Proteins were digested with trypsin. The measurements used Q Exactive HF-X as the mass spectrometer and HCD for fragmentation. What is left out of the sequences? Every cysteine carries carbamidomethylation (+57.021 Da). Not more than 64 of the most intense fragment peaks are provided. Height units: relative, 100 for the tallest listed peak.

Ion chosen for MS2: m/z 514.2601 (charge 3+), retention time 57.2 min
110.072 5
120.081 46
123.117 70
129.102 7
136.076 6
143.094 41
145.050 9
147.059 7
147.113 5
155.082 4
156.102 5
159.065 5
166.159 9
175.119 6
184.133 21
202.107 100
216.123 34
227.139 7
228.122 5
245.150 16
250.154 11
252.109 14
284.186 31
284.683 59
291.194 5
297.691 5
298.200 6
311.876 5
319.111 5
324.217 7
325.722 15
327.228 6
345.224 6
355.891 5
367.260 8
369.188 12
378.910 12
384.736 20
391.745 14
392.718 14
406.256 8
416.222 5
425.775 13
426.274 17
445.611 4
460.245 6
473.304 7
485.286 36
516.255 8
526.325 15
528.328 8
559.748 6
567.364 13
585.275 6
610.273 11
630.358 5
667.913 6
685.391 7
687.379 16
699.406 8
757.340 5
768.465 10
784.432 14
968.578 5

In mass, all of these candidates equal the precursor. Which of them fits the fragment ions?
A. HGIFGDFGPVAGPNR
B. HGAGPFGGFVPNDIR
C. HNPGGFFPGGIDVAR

C.

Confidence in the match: almost certain
Ions assigned: {"Imm-H": 110.072, "Imm-F": 120.081, "y1": 175.119, "b2": 252.109, "y3": 345.224, "y8²⁺": 392.718, "b6": 610.273, "y6": 630.358, "y7": 687.379, "b7": 757.340, "y8": 784.432}